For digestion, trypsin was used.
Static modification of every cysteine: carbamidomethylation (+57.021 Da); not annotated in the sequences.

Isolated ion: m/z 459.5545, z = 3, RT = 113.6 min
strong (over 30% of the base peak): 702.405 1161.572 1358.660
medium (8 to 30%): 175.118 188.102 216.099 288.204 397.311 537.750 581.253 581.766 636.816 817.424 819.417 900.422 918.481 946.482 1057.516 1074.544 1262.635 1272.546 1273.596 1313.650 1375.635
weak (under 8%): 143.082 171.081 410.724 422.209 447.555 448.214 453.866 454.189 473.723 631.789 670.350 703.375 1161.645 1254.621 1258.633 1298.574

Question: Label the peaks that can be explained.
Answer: y1 (175.118), a2 (188.102), b2 (216.099), y2 (288.204), parent-NH3+++ (453.866), y7++ (473.723), y8++ (537.750), y10++ (631.789), y5 (702.405), y6 (817.424), y7 (946.482), y8-NH3 (1057.516), y8 (1074.544), y9 (1161.572), y10 (1262.635)

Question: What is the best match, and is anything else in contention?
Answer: NTSQEDEREIR [99%]

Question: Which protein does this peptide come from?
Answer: PSI domain-containing protein (XELAEV_18044887mg, A0A974BZK0), residues 115 to 125; the same sequence is also encoded elsewhere (other genes: 1).

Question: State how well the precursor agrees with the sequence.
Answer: That is an error of +6.4 ppm, since the calculated m/z is 459.5515.

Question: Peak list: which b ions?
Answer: b2.

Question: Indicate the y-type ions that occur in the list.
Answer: y1, y2, y5, y6, y7, y8, y9 and y10.